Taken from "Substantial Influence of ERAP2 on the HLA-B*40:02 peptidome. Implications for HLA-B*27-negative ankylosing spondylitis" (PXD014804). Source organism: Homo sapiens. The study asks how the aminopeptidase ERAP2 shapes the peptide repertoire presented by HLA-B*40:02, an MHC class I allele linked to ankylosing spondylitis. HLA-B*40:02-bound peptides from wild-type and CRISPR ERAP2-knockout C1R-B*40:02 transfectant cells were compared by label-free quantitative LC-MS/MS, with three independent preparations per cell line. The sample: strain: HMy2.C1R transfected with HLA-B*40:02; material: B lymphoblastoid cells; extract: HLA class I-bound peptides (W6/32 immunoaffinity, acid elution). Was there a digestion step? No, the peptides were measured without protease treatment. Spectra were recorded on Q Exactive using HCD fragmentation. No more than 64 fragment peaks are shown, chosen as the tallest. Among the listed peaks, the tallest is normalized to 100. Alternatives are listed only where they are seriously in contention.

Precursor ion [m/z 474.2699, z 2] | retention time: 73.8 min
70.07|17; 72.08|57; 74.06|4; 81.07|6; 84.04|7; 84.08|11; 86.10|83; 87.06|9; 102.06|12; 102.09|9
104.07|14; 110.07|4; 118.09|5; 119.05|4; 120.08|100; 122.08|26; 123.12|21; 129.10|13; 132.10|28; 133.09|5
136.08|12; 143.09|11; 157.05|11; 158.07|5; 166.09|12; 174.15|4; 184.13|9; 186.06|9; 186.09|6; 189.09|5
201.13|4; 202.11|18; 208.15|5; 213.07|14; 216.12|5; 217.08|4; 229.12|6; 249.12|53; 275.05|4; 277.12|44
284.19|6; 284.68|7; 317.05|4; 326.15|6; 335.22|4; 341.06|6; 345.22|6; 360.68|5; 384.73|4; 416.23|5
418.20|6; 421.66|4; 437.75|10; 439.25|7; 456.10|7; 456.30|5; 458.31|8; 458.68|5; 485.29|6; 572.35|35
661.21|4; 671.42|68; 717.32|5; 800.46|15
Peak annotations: 120.08 -> imm F | 86.10 -> imm L/I | 671.42 -> y(6) | 72.08 -> imm V | 249.12 -> a(2) | 277.12 -> b(2) | 572.35 -> y(5) | 800.46 -> y(7) | 102.06 -> imm E | 87.06 -> imm N | 458.31 -> y(4) | 84.04 -> imm E-H2O | 229.12 -> int. EV | 345.22 -> y(3) | 118.09 -> y(1)
Possible sequences: {"FEVNLRAV": "very high"}
Modifications: none | Calculated mass: 946.5236 Da | Explained intensity: 56% | Source protein: L-xylulose reductase (DCXR, Q7Z4W1) | Residues: 104-111 | Taxon: Homo sapiens | Observed mass: 946.525 Da | Order taken from the database: R6-A7